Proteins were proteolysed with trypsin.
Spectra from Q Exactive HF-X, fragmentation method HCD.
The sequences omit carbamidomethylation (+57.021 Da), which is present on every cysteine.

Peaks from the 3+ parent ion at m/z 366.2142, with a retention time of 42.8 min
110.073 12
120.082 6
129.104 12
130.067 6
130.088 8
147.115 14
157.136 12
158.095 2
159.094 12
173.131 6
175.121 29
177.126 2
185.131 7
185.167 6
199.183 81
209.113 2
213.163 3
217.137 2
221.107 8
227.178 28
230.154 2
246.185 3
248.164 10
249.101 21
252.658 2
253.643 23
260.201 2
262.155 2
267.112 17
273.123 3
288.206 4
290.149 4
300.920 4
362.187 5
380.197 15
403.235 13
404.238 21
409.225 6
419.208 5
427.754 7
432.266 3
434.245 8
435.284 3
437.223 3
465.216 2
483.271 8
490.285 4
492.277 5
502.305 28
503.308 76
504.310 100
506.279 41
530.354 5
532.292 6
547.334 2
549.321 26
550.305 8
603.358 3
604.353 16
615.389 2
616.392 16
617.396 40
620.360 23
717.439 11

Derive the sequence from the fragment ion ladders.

The 3+ precursor ion, m/z 366.2142, has neutral mass 1095.621 Da.

y ions, from the C-terminus, starting at water plus a proton (19.018):
y1 147.115: +128.097 = K
y2 248.164: +101.049 = T
y3 434.245: +186.081 = W
y4 547.334: +113.089 = L/I
y5 604.353: +57.019 = G
y6 717.439: +113.086 = L/I
Remaining mass between the last y ion and MH+: 379.19 = a gap, not read here

The b-ion series, read from the N-terminus, with a start of 1.007 (one proton):
b(n) 380.197: +379.190 = a gap, not read here
b(n) 550.305: +170.108 = perhaps A + V, or G + L/I (order unknown)

Putting the steps together: [379.190]LGLWTK. This is not a full sequence. Any L could be I.

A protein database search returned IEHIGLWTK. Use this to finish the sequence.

IEH accounts for the 379.190 gap (calc. 379.186).
The peptide's calculated mass is 1095.608 Da.

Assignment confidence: 99%
Labelled peaks:
110.073  immonium H
129.104  y1-H2O
130.088  y1-NH3
147.115  y1
159.094  immonium W
209.113  y3-NH3(2+)
230.154  y2-H2O
248.164  y2
362.187  b3-H2O
380.197  b3
427.754  y7(2+)
434.245  y3
483.271  y8-H2O(2+)
492.277  y8(2+)
532.292  b5-H2O
547.334  y4
550.305  b5
604.353  y5
717.439  y6